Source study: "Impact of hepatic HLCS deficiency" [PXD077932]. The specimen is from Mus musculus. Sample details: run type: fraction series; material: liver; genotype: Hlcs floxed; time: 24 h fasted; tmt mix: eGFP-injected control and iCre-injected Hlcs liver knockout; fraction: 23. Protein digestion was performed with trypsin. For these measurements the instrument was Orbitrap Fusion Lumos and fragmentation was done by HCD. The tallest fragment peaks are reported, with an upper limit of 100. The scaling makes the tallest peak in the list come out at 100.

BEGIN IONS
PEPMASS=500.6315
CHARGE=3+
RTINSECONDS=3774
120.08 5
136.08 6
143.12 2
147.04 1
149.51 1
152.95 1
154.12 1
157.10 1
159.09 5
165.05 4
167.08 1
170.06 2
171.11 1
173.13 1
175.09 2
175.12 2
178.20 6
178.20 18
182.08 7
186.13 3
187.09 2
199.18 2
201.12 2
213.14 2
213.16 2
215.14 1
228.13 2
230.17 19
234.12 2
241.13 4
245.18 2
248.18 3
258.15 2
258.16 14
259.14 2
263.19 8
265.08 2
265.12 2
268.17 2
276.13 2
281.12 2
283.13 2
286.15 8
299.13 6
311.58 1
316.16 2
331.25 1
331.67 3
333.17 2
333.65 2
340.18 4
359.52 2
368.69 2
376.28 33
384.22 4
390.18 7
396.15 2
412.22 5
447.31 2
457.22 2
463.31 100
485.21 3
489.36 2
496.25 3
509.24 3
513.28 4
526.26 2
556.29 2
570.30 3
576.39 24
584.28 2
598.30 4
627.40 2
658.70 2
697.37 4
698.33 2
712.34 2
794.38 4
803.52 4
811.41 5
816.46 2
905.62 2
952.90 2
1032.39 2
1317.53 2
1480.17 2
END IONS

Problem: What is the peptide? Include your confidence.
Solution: WVINPSGGLISK(+229.16)
Reliability: 0.99

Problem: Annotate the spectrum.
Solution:
376.28	y(1)
463.31	y(2)
576.39	y(3)
803.52	y(6)
286.15	b(2)
513.28	b(4)
697.37	b(6)
811.41	b(8)
496.25	b(4)-NH3
794.38	b(8)-NH3
258.16	a(2)
143.12	int(GL-CO)
171.11	int(GL)
173.13	int(IS-CO)
201.12	int(IS)
213.16	int(VI)
228.13	int(IN)
281.12	int(NPS-H2O)
299.13	int(NPS)
412.22	int(INPS)
159.09	imm. W
230.17	intact tag